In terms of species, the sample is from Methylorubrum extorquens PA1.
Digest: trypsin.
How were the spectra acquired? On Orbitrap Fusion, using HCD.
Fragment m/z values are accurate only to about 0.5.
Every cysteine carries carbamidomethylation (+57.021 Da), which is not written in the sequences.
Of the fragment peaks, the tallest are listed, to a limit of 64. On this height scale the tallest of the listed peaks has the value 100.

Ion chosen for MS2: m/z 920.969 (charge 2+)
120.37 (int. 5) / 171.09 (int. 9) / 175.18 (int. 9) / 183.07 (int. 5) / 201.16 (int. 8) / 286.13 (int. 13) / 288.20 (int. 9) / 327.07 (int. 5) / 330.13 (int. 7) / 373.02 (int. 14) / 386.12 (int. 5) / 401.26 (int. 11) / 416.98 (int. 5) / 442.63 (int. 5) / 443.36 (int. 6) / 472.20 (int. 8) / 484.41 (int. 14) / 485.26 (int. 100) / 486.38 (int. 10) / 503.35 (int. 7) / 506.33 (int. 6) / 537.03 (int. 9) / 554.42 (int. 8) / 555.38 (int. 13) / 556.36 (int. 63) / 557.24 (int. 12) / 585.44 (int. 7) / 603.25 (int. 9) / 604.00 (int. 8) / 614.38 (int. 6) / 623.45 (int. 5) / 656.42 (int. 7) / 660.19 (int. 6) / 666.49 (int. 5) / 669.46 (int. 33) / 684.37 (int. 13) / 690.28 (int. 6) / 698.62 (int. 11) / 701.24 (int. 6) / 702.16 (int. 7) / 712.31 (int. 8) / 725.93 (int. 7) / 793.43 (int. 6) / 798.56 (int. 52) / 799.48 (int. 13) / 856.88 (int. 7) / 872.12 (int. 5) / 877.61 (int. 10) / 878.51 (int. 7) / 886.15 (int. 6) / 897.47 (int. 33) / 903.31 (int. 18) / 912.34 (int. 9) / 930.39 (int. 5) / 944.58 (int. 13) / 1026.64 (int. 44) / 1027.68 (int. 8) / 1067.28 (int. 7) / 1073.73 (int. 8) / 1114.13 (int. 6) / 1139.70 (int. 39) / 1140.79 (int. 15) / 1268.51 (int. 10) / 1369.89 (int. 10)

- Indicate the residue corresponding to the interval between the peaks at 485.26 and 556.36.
  Observed difference: 71.10. Matching residue: alanine (A). Residue mass: 71.04.

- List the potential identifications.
  VADDATEIEVEIAPNVR
Reliability: 0.99
Not ruled out: n/a

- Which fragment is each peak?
  175.18 [y1], 485.26 [y4], 556.36 [y5], 669.46 [y6], 798.56 [y7], 897.47 [y8], 1026.64 [y9], 1139.70 [y10], 1268.51 [y11], 1369.89 [y12], 171.09 [b2], 286.13 [b3], 401.26 [b4], 472.20 [b5], 702.16 [b7], 944.58 [b9], 555.38 [b6-18], 684.37 [b7-18], 912.34 [precursor-18^2+], 486.38 [y4 M+1], 557.24 [y5 M+1], 799.48 [y7 M+1], 1027.68 [y9 M+1], 1140.79 [y10 M+1]

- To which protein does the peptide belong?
  Sec translocon accessory complex subunit YajC (yajC, A0A1S1PBT6), residues 73 to 89.

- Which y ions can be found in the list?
  y1, y4, y5, y6, y7, y8, y9, y10, y11 and y12.